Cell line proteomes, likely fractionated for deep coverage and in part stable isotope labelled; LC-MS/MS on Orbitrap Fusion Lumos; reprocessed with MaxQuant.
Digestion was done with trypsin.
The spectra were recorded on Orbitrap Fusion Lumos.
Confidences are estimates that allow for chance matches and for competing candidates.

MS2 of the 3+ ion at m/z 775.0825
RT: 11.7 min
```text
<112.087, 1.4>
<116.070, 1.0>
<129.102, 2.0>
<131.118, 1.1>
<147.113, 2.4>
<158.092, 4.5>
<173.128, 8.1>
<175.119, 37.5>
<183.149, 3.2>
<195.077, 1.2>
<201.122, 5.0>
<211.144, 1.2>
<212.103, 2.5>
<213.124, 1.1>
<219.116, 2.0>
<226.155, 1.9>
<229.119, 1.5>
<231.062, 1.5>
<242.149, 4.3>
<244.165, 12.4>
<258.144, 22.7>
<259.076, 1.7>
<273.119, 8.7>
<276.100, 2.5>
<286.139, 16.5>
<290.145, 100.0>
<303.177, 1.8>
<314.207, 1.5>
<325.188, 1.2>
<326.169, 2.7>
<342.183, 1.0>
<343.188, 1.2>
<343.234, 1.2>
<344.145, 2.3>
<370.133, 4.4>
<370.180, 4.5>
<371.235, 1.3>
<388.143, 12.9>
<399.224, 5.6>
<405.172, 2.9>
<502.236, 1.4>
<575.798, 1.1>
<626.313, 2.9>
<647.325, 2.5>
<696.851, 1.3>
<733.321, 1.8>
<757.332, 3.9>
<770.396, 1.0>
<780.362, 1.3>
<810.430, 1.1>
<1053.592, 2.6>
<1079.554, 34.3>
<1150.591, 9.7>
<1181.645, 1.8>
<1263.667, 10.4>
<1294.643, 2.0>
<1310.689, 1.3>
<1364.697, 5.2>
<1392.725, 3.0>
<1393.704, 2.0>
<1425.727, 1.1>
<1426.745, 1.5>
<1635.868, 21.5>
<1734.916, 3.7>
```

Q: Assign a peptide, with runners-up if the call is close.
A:
- SLLQM(+15.99)VPLDEGASERPLQVPK - 99%

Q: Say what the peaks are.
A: 112.087 (R-NH3 immonium) | 129.102 (y1-H2O) | 147.113 (y1) | 173.128 (a2) | 201.122 (b2) | 226.155 (y2-H2O) | 244.165 (y2) | 314.207 (b3) | 343.234 (y3) | 1053.592 (y9) | 1181.645 (y11) | 1310.689 (y12) | 1425.727 (y13) | 1635.868 (y15) | 1734.916 (y16)